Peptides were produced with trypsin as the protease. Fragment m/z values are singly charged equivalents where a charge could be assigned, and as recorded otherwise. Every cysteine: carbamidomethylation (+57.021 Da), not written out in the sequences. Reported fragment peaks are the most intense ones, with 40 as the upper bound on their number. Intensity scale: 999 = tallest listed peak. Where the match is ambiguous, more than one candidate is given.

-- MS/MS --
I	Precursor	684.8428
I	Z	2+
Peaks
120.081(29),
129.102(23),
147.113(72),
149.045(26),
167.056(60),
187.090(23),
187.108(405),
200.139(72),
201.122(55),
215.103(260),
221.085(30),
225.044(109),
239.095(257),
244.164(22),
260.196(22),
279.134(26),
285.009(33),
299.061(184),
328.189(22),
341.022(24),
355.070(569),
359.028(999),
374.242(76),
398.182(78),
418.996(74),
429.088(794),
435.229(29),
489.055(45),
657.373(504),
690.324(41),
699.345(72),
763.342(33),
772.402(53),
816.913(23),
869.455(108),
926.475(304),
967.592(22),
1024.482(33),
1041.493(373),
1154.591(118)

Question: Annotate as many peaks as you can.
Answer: 147.113 (y1 +K), 260.196 (y2 +I), 374.242 (y3 +N), 657.373 (y5 +PW), 772.402 (y6 +D), 869.455 (y7 +P), 435.229 (y7^2), 926.475 (y8 +G), 1041.493 (y9 +D), 1154.591 (y10 +L), 215.103 (b2 +DV), 328.189 (b3 +L), 129.102 (y1-H2O), 1024.482 (y9-NH3), 187.108 (a2), 398.182 (PWN internal)

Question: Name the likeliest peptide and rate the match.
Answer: DVLDGPDPWNIK
ID confidence: 99%
Could also be: nothing close

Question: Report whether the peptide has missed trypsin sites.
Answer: No.

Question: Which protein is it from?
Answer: Uncharacterized protein LOC113502437 (LOC113502437, A0A7E5WHG6, Trichoplusia ni), residues 21 to 32.

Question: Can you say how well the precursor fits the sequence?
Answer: Calc. m/z 684.8433, error -0.8 ppm.